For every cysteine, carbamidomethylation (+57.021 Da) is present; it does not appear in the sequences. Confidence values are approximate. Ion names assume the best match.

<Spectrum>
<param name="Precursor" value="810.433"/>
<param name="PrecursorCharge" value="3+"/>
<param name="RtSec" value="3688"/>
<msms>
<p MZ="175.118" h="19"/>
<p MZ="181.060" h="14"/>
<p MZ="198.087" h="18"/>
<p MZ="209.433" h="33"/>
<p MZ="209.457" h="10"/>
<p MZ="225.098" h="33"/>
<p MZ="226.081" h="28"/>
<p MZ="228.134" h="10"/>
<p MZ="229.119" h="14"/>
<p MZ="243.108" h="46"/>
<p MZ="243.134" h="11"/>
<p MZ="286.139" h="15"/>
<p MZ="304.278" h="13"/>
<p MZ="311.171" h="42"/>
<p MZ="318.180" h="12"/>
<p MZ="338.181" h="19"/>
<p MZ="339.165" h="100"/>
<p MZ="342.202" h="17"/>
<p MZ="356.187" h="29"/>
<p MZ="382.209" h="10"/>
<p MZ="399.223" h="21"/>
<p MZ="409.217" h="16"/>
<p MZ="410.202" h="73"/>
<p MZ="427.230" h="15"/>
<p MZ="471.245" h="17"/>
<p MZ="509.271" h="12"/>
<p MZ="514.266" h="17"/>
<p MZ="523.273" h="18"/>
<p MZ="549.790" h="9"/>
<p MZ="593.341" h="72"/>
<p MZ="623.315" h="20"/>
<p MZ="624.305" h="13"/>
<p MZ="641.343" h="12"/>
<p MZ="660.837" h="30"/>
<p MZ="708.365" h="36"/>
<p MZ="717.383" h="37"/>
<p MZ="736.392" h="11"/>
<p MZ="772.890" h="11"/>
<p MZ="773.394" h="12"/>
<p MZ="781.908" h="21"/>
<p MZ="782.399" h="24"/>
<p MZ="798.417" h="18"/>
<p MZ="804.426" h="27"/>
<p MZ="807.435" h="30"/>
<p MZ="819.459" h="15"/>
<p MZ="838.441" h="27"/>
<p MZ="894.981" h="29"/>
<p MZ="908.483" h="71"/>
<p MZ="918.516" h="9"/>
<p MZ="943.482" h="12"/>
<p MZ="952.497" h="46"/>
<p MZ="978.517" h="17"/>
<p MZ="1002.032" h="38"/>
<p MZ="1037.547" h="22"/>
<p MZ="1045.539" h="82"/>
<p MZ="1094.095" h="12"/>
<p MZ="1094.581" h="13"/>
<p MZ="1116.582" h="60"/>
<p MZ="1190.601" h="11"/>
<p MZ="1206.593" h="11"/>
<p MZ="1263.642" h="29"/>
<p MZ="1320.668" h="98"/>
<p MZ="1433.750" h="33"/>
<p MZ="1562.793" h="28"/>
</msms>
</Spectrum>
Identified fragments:
175.12	y1
593.34	y5
708.37	y6
807.44	y7
908.48	y8
1045.54	y9
523.27	y9++
1116.58	y10
1263.64	y11
1320.67	y12
660.84	y12++
1433.75	y13
717.38	y13++
1562.79	y14
781.91	y14++
838.44	y15++
894.98	y16++
952.50	y17++
1002.03	y18++
1037.55	y19++
1094.10	y20++
243.11	b2
356.19	b3
427.23	b4
514.27	y9-H2O++
549.79	y10-H2O++
772.89	y14-H2O++
773.39	y14-NH3++
943.48	y17-H2O++
225.10	b2-H2O
226.08	b2-NH3
338.18	b3-H2O
339.17	b3-NH3
409.22	b4-H2O
410.20	b4-NH3
509.27	b5-NH3
623.32	b6-H2O
624.31	b6-NH3
736.39	b7-H2O
978.52	b9-H2O
804.43	prec-H2O+++
228.13	internal NL
229.12	internal DL
243.13	internal LE
286.14	internal AVD
318.18	internal LGF
342.20	internal DLL
399.22	internal LAVD
471.25	internal DLLE
Top candidate: QNLAVDLLELGFAHTVDFSLAR
Estimated probability: 99%
PTMs: none; Elemental formula: C110H173N29O33; Monoisotopic mass: 2428.2751 Da; Share of listed intensity explained: 85%; Protein: Nuclease and tudor domain-containing protein (TGGT1_238050, S7URW3); Position in protein: 715-736; Neutral mass: 2428.277 Da; Residues the ladder does not order: Q1-N2, F18-A21

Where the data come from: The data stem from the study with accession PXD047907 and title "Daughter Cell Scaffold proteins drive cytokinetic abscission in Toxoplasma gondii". The sample analysed here came from Toxoplasma gondii GT1. Recorded for this sample: material: tachyzoites. The digestion used trypsin. The instrument in this experiment was Q Exactive.